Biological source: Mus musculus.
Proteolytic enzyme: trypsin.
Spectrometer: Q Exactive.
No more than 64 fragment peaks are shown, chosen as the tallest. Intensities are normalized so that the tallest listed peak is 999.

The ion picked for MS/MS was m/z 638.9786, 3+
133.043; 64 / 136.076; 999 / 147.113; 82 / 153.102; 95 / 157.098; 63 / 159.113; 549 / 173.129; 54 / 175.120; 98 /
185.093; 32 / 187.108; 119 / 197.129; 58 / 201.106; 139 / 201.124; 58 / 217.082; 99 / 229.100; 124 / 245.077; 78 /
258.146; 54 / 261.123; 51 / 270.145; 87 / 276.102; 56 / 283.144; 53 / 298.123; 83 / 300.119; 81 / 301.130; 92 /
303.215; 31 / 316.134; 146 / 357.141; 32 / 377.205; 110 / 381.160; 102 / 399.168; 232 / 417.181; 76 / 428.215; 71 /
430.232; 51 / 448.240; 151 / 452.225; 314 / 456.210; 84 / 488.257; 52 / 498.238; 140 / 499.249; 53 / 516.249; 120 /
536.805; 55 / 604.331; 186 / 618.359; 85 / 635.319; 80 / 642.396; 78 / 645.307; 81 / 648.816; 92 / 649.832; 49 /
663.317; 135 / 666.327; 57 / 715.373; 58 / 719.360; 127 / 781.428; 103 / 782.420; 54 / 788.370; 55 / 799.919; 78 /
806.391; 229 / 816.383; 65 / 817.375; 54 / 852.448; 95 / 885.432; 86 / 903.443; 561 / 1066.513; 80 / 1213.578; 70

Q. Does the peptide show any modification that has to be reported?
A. No, none.

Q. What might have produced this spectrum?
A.
* SVPMSTVFYPSDGVATEK (0.98)

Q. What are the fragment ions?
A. y1 at 147.113; y3 at 377.205; y4 at 448.240; y6 at 604.331; y7 at 719.360; y8 at 806.391; y9 at 903.443; y9 2+ at 452.225; y10 at 1066.513; y11 at 1213.578; y15 2+ at 816.383; b2 at 187.108; y2-H2O at 258.146; y4-H2O at 430.232; y9-H2O at 885.432; a2 at 159.113; internal-GV at 157.098; internal-TV-CO at 173.129; internal-PS at 185.093; internal-VP at 197.129; internal-PM-CO at 201.106; internal-TV at 201.124; internal-PM at 229.100; internal-YP at 261.123; internal-PMS-H2O at 298.123; internal-PSD at 300.119; internal-PMS at 316.134; internal-PSDG at 357.141; internal-PMST at 417.181; internal-PSDGV at 456.210; internal-PMSTV at 516.249; internal-PMSTVF at 663.317; Y immonium at 136.076

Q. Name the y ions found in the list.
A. y1, y3, y4, y6, y7, y8, y9, y10, y11 and y15.